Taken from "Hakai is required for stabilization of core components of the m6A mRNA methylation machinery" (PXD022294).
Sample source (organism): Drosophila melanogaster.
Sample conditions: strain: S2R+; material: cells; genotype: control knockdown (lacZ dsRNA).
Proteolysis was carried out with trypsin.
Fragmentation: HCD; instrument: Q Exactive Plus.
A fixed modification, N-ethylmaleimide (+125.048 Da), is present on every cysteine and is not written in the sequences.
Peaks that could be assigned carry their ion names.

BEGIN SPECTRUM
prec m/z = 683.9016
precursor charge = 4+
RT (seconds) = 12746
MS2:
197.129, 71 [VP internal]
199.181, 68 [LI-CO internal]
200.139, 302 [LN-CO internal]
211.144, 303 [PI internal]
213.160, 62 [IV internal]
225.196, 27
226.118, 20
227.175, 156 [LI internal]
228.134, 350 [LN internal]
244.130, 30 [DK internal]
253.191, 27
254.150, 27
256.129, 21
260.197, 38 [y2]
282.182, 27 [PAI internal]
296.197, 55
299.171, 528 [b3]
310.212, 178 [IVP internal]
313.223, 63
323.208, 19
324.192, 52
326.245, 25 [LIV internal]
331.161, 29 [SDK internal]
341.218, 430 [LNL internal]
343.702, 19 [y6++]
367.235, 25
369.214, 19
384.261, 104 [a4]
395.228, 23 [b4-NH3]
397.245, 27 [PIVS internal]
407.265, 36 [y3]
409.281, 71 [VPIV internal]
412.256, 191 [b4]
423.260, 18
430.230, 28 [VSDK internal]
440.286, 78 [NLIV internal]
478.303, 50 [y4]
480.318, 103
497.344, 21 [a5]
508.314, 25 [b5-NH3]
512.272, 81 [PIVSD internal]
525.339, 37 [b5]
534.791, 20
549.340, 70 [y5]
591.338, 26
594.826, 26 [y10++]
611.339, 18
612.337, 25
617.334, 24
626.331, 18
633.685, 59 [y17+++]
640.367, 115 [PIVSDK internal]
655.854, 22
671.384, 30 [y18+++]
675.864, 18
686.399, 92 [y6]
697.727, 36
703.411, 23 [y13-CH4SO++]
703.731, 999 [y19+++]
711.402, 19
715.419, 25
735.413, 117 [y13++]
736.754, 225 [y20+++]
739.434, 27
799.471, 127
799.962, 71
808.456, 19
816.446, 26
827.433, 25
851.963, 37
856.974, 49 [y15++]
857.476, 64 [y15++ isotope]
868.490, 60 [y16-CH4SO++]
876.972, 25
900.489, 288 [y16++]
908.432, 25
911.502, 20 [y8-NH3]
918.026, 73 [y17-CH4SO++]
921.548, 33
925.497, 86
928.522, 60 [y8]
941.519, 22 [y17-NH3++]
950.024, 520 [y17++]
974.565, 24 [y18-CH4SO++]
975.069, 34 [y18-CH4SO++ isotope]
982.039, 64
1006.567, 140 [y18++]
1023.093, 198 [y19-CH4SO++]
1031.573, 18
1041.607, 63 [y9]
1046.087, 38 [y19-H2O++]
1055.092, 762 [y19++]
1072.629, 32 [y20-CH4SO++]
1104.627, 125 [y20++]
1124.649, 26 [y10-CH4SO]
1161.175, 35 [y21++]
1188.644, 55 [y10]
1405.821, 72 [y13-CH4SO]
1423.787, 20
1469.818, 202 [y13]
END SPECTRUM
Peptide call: ALNLIVPIVSDKPAIM(ox)LELHAAFLK (very strong, 99%)
Mods: oxidation on M16
Formula: C128H214N30O33S
Precursor mass error: +2.3 ppm
Matched intensity: 86%
Bonds covered: 17 of 24
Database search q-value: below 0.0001
Neutral mass: 2731.577 Da
Residues the ladder does not order: A1-N3, D11-K12, P13-I15, E18-L19, L24-K25